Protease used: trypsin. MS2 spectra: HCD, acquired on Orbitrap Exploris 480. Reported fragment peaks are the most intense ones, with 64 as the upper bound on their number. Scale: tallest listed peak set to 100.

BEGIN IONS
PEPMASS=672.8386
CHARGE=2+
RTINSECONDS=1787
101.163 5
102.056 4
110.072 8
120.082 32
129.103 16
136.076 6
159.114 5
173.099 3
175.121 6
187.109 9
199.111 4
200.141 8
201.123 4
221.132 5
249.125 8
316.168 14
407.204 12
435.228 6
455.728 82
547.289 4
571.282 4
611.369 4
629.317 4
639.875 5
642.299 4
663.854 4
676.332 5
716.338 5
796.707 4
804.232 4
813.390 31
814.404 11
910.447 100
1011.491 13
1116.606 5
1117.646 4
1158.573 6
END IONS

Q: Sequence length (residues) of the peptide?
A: Peptide length = 12 residues.

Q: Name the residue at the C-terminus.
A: Arginine (R)

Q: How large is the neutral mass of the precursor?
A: Neutral mass = 2 × (m/z − 1.00728) = 1343.663 Da.

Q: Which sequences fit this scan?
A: VSFTPPSFGSYR - almost certain

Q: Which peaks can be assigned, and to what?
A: y_8 (910.45), y_8²⁺ (455.73), imm F (120.08), y_7 (813.39), b_3-H2O (316.17), y_9 (1011.49), y_7²⁺ (407.20), b_2 (187.11), int FT (249.13), y_1 (175.12), imm Y (136.08), b_4 (435.23), y_10 (1158.57), int FT-CO (221.13), y_6 (716.34), a_2 (159.11), y_10-NH3²⁺ (571.28), int TP (199.11), b_6 (629.32)

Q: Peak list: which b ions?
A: b2, b4 and b6.